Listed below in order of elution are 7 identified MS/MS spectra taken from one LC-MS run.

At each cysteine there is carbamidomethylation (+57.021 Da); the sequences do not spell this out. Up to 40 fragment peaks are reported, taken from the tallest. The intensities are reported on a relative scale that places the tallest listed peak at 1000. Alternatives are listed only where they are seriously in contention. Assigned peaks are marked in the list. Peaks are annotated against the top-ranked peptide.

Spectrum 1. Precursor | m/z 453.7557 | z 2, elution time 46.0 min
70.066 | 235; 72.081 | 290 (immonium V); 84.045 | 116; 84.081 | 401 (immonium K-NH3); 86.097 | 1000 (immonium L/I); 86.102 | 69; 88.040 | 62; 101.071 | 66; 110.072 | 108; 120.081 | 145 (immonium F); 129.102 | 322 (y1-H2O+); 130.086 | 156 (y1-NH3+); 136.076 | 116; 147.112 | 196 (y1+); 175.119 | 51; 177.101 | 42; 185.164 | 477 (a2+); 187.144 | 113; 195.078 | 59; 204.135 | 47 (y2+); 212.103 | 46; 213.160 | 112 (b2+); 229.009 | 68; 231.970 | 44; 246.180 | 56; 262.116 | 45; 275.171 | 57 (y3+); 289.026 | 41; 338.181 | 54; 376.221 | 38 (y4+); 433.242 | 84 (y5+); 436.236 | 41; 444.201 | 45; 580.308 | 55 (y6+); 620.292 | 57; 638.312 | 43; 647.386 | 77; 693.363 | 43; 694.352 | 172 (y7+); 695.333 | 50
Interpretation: IVNFGTAGK - near certain
From protein: Lipoprotein component of the germination receptor B (BATR1942_15795, A0ABM5M1Q7) | Taxon: Bacillus atrophaeus | Residues the ladder does not order: I1-V2

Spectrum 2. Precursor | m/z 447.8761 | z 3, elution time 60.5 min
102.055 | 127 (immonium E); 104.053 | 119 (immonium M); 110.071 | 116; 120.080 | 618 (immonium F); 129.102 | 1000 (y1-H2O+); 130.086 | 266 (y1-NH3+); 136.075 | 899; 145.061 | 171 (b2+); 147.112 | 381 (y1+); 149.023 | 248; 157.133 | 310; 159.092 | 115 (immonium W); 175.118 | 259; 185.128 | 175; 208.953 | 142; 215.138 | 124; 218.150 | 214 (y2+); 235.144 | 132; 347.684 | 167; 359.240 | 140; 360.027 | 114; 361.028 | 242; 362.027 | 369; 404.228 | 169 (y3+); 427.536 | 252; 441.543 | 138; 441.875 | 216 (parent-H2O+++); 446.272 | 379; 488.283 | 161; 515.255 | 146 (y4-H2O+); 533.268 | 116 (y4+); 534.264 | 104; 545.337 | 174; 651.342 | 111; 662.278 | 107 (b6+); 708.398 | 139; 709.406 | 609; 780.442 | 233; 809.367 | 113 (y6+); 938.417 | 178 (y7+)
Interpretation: SGMKEEFEWAK - near certain
From protein: Agmatinase (BATR1942_16705, A0ABM5M259) | Taxon: Bacillus atrophaeus | Residues the ladder does not order: S1-G2, M3-K4

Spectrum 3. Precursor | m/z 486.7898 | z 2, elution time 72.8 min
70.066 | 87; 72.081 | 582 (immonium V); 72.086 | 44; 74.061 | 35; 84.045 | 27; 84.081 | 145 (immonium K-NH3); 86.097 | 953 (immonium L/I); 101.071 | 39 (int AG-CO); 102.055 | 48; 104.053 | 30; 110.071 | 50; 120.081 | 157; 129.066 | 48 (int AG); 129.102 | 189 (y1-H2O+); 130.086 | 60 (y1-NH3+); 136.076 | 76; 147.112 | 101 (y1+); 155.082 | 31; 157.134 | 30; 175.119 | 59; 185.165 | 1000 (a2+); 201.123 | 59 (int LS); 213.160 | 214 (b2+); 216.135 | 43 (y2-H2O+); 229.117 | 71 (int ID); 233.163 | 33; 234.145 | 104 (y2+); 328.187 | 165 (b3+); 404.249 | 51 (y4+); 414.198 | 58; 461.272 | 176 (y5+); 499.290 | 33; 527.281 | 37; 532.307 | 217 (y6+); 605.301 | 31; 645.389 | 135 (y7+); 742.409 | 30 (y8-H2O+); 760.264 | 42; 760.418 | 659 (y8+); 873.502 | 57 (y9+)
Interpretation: VIDLAGGLSK - near certain
From protein: Probable tRNA sulfurtransferase (thiI, A0ABM5M066) | Taxon: Bacillus atrophaeus | Residues the ladder does not order: G7-L8

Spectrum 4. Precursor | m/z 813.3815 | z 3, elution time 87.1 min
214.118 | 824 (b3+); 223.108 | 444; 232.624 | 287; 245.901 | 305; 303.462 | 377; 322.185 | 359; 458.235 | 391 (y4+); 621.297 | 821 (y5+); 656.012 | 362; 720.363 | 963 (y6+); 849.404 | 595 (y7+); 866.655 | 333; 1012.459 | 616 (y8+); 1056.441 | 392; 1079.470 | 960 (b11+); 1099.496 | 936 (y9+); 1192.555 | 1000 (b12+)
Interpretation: GGVIDAQHDGELFSYEVYSSHK - very likely
From protein: GerA germination receptor protein (BATR1942_14455, A0ABM5M118) | Taxon: Bacillus atrophaeus | Residues the ladder does not order: G1-V3, I4-E11, S19-K22

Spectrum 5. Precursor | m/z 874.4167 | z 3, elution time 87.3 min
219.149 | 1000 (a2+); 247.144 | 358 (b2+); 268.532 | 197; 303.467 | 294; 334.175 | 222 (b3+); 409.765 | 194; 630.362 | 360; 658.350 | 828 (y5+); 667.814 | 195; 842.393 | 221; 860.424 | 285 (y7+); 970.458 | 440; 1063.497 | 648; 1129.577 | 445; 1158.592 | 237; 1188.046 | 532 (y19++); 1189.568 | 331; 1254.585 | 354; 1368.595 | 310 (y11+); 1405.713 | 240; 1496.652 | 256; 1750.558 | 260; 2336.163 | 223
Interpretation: FVSYWTNQVKDTYEAMPKEER - very likely
From protein: Coproporphyrin III ferrochelatase (cpfC, A0ABN3Z7V1) | Taxon: Bacillus atrophaeus | Residues the ladder does not order: F1-V2, Y4-K10, D11-E14, A15-M16, P17-R21

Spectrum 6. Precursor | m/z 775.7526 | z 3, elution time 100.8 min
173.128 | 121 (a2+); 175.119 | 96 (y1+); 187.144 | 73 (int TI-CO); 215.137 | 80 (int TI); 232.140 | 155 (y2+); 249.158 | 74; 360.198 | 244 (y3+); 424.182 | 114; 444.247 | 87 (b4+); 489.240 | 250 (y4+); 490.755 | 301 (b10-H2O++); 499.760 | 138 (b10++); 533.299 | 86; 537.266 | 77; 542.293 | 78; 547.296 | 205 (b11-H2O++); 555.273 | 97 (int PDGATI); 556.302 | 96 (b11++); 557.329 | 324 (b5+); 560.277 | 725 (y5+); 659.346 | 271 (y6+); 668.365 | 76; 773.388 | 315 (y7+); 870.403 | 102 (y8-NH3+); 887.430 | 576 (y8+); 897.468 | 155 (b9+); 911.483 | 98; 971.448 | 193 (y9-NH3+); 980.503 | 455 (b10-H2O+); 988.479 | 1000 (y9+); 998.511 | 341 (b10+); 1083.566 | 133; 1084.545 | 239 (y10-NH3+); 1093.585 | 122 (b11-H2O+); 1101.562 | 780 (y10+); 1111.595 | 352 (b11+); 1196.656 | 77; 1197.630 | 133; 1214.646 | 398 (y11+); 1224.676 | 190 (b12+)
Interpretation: SLKDLPDGATIILTNNVAEQGR - near certain
From protein: Lipoprotein (BATR1942_14285, A0ABN3ZES5) | Taxon: Bacillus atrophaeus | Residues the ladder does not order: S1-D4, P6-A9

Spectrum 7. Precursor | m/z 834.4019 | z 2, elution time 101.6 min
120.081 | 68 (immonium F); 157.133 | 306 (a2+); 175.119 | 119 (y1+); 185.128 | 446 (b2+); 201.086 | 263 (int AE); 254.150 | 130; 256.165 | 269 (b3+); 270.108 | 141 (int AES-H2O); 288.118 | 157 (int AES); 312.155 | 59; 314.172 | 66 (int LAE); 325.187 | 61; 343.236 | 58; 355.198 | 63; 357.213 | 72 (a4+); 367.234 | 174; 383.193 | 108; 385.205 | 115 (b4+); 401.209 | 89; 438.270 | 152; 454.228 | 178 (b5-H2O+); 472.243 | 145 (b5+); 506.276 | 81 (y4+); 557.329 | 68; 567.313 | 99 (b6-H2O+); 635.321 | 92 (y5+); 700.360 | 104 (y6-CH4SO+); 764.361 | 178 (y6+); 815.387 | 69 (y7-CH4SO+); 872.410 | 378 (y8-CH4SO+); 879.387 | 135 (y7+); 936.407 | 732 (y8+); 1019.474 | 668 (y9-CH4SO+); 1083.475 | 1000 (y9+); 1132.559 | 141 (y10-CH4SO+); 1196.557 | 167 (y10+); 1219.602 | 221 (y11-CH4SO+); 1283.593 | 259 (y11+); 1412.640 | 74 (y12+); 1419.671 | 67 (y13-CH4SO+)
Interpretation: ALAESIFGDEEAM[Oxidation]IR - near certain
From protein: ClpC (BATR1942_19040, A0ABN3ZFB9) | Taxon: Bacillus atrophaeus | Residues the ladder does not order: A1-L2, A12-I14

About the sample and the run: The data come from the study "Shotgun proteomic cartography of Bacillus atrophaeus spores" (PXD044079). Organism: Bacillus atrophaeus ATCC 9372. The sample: strain: ATCC 9372; material: spores; extract: SDS-PAGE single band, trypsin digest. Digestion protease: trypsin. The data come from Q Exactive HF.